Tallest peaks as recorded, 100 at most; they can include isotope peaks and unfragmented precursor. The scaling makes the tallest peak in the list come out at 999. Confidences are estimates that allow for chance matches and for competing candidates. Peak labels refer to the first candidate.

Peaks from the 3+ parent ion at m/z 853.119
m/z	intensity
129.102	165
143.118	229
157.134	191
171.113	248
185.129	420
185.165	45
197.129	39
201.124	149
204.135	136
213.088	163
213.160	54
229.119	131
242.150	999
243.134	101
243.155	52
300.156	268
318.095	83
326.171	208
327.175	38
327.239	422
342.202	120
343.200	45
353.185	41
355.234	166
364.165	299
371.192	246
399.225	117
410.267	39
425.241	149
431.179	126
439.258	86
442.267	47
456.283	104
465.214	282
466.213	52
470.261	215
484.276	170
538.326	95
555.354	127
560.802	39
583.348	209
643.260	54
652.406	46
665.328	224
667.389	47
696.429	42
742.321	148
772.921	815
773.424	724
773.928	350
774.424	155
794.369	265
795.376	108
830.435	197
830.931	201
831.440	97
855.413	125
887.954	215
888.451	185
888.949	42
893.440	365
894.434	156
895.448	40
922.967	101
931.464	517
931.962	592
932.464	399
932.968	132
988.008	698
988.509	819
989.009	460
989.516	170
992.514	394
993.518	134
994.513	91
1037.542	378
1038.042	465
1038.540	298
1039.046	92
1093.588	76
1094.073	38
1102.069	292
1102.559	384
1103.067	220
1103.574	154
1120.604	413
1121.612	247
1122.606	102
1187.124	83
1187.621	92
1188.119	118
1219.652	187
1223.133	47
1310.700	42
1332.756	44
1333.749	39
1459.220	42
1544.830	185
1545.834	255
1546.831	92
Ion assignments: y(2) = 204.135, y(3) = 364.165, y(4) = 465.214, y(6) = 665.328, y(7) = 794.369, y(8) = 893.440, y(9) = 992.514, y(10) = 1120.604, y(10)^2 = 560.802, y(12) = 1332.756, y(14) = 1544.830, y(14)^2 = 772.921, y(15)^2 = 830.435, y(16)^2 = 887.954, y(17)^2 = 931.464, y(18)^2 = 988.008, y(19)^2 = 1037.542, y(20)^2 = 1102.069, y(22)^2 = 1187.124, b(2) = 185.129, b(3) = 242.150, b(4) = 355.234, b(5) = 484.276, b(6) = 583.348, b(7) = 696.429, y(1)-18 = 129.102, a(2) = 157.134, a(4) = 327.239, a(5) = 456.283, a(6) = 555.354, int(GL-28) = 143.118, int(GL) = 171.113, int(VL-28) = 185.165, int(LS) = 201.124, int(DP) = 213.088, int(VL) = 213.160, int(EV) = 229.119, int(LE) = 243.134, int(GLE) = 300.156, int(SDD) = 318.095, int(PDL) = 326.171, int(LEV) = 342.202, int(AGLE) = 371.192, int(GLEV) = 399.225, int(PDLV) = 425.241, int(LSDD) = 431.179, int(PDLVKV) = 652.406, b(3) M+1 = 243.155, int(PDL) M+1 = 327.175, y(14)^2 M+1 = 773.424, y(14)^2 M+2 = 773.928, y(14)^2 M+3 = 774.424, y(7) M+1 = 795.376, y(15)^2 M+1 = 830.931, y(15)^2 M+2 = 831.440, y(16)^2 M+1 = 888.451, y(16)^2 M+2 = 888.949, y(17)^2 M+1 = 931.962, y(17)^2 M+2 = 932.464, y(17)^2 M+3 = 932.968, y(18)^2 M+1 = 988.509, y(18)^2 M+2 = 989.009, y(18)^2 M+3 = 989.516, y(9) M+1 = 993.518, y(9) M+2 = 994.513, y(19)^2 M+1 = 1038.042, y(19)^2 M+2 = 1038.540, y(19)^2 M+3 = 1039.046, y(10) M+1 = 1121.612, y(10) M+2 = 1122.606, y(22)^2 M+1 = 1187.621, y(22)^2 M+2 = 1188.119, y(12) M+1 = 1333.749, y(14) M+1 = 1545.834, y(14) M+2 = 1546.831
Candidate: LAGLEVLSDDPDLVKVVESLTC(+57.02)GK - high, 99%
Modified residues: carbamidomethylation on C22 | Elemental formula: C111H189N27O39S | Share of listed intensity explained: 88% | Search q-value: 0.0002 | Observed mass: 2556.335 Da | Order not fixed by the main ion series: L1-A2, P11-D12, L13-V14, S19-L20, G23-K24

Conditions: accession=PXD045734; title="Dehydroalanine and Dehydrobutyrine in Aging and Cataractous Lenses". This one is from Homo sapiens. Lens regions homogenized and split into water-soluble, urea-soluble and urea-insoluble fractions; reduced, alkylated, trypsin-digested, STAGE-tip cleaned; nanoLC C18 90-min gradient, Q Exactive Plus, data-dependent HCD MS/MS. Experimental condition: material: lens fiber cells; extract: urea-insoluble fraction. Cleaved with trypsin. Tandem mass spectra were obtained by HCD.